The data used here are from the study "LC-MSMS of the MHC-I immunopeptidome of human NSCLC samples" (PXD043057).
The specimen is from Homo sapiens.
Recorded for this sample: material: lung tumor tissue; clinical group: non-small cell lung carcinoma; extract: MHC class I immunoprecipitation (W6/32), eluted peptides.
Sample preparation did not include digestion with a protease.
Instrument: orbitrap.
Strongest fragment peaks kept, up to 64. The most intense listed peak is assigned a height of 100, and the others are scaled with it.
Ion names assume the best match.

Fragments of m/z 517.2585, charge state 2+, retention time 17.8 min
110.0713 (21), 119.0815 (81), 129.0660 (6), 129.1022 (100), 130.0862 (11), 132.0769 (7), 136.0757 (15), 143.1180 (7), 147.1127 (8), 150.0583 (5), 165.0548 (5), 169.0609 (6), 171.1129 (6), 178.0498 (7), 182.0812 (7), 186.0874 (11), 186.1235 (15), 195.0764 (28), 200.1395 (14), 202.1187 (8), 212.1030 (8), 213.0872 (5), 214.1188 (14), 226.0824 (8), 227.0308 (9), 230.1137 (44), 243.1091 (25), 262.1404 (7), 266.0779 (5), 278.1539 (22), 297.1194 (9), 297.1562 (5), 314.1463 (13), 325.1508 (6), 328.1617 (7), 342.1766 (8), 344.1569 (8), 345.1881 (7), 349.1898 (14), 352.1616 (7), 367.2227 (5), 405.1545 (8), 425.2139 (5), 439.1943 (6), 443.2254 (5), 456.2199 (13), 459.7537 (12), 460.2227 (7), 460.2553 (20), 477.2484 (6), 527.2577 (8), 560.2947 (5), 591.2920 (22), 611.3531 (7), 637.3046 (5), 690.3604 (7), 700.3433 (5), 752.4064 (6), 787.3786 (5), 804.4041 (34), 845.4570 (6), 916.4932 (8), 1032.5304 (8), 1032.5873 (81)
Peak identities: 150.0583 y1 +M; 278.1539 y2 +K; 349.1898 y3 +A; 477.2484 y4 +Q; 591.2920 y5 +N; 690.3604 y6 +V; 804.4041 y7 +N; 230.1137 b2 +TQ; 344.1569 b3 +N; 443.2254 b4 +V; 460.2227 y4-NH3; 787.3786 y7-NH3; 212.1030 b2-H2O; 213.0872 b2-NH3; 425.2139 b4-H2O; 202.1187 a2; 314.1463 NQA internal; 328.1617 NVN internal; 342.1766 QNV internal; 456.2199 QNVN internal
Suggested sequence: TQNVNQAKM
Probability correct: 0.99
Molecular formula: C41H72N14O15S; Calculated monoisotopic mass: 1032.5022 Da; Matched intensity: 28%; Bonds covered: 7 of 8; Protein: Melanoma-associated antigen D1 (MAGED1, Q9Y5V3); Protein's organism: Homo sapiens